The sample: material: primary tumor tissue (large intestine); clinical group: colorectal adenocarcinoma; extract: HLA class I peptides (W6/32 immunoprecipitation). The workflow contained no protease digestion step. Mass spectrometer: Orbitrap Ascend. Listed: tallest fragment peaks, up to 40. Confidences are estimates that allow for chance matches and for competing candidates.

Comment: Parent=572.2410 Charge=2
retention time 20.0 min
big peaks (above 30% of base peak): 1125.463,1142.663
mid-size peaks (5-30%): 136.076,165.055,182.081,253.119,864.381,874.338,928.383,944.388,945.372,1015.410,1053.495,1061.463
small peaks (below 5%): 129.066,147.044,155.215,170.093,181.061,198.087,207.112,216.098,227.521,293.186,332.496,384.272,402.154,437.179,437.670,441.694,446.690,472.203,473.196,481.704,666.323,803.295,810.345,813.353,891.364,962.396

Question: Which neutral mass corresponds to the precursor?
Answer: With 1.00728 as the proton mass, (m/z − 1.00728) × 2 = 1142.467 Da.

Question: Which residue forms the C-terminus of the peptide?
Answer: Tyrosine, Y.

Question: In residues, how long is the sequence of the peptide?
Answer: A total of 10 residues.

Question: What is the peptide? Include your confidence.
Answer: QSDM[+15.9949]GREAAY [0.99]

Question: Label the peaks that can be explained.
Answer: 136.076 -> imm Y, 182.081 -> y1, 198.087 -> b2-H2O, 216.098 -> b2, 253.119 -> y2, 402.154 -> b7-NH3++, 437.179 -> b8-H2O++, 437.670 -> b8-NH3++, 473.196 -> b9-NH3++, 481.704 -> b9++, 666.323 -> y6, 803.295 -> b7-NH3, 813.353 -> y7, 864.381 -> y8-CH4SO, 874.338 -> b8-NH3, 891.364 -> b8, 928.383 -> y8, 944.388 -> b9-H2O, 945.372 -> b9-NH3, 962.396 -> b9, 1015.410 -> y9

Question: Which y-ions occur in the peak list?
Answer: y1, y2, y6, y7, y8 and y9.

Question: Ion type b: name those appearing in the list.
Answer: b2, b8 and b9.

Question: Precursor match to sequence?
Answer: We calculate m/z 572.2404, so the error is +1.1 ppm.

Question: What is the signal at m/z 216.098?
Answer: The annotation at m/z 216.098 is b2, which stands for the first 2 residues (QS), charge 1+.